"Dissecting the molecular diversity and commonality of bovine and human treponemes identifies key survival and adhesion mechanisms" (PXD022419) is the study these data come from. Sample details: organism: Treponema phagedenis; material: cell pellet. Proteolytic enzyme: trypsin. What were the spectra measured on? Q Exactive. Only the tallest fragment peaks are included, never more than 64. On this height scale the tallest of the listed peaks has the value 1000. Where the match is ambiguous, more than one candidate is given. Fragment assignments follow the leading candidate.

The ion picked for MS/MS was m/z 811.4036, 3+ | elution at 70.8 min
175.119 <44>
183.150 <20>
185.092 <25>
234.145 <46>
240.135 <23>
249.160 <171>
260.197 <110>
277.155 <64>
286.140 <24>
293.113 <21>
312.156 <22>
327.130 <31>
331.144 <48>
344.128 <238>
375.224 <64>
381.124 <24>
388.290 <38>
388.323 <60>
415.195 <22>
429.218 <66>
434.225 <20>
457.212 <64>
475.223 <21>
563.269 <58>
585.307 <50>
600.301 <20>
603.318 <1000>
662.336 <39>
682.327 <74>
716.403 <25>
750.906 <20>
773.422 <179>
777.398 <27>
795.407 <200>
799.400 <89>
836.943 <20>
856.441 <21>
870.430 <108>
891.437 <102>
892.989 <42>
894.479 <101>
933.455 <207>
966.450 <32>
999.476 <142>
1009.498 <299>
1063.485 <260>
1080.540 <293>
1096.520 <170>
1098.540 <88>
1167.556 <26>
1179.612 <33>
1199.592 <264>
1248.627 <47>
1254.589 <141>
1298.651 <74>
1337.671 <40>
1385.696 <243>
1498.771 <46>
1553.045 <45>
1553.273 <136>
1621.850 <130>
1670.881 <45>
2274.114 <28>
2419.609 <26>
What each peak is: 234.145 (y2), 434.225 (y4), 563.269 (y5), 662.336 (y6), 799.400 (y7), 870.430 (y8), 999.476 (y9), 1098.540 (y10), 1199.592 (y11), 600.301 (y11++), 1298.651 (y12), 1385.696 (y13), 1498.771 (y14), 277.155 (b2), 1080.540 (y10-H2O), 249.160 (a2), 415.195 (internal NTQA)
Best match: LYENTQANLSVTVEAHVEAESK
Estimated confidence: high
Mods: none; Chemical formula: C104H166N28O39; Calculated mass: 2431.1867 Da; Precursor error: +0.9 ppm; Explained intensity: 29%; Source protein: Large ribosomal subunit protein bL9 (rplI, A0A0B7GV99); Protein positions: 133-154
Likely co-fragmented peptide: KYGMTTIVDAVSAYC[Carbamidomethyl]GIPMDLK (3+, m/z 811.74): 260.197 (y2), 375.224 (y3), 603.318 (y5), 682.327 (b6), 716.403 (y6), 773.422 (y7), 795.407 (b7), 894.479 (b8), 933.455 (y8), 1009.498 (b9), 1096.520 (y9), 1167.556 (y10), 1179.612 (b11), 1254.589 (y11), 1337.671 (b13)